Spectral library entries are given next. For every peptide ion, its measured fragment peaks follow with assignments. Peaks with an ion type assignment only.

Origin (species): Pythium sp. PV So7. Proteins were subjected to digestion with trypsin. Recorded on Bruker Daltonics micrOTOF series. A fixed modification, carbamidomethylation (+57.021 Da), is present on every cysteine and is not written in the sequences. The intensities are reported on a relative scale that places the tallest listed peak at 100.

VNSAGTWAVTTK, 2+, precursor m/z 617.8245
349.214 (I=15) y3
354.172 (I=13) b4-H2O
448.285 (I=9) y4
502.260 (I=11) y10-H2O²⁺
519.309 (I=14) y5
568.301 (I=8) y11²⁺
609.315 (I=10) precursor-NH3²⁺
705.391 (I=20) y6
806.427 (I=11) y7
863.459 (I=100) y8
934.495 (I=43) y9
1021.521 (I=73) y10
1135.572 (I=9) y11
Match confidence: near certain

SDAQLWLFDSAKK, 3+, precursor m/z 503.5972
402.164 (I=15) b4
433.274 (I=17) y4
515.240 (I=10) b5
548.299 (I=53) y5
554.318 (I=30) y9²⁺
695.370 (I=100) y6
701.320 (I=18) b6
808.457 (I=58) y7
994.526 (I=58) y8
1217.661 (I=51) y10-H2O
1306.720 (I=96) y11
Match confidence: near certain

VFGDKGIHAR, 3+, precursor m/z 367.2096
332.694 (I=5) y6-NH3²⁺
334.184 (I=6) y9³⁺
383.216 (I=33) y3
418.725 (I=4) b8-H2O²⁺
496.291 (I=17) y4
500.770 (I=8) y9²⁺
536.301 (I=9) y5-NH3
553.318 (I=100) y5
681.414 (I=19) y6
796.438 (I=8) y7
853.462 (I=49) y8
Match confidence: near certain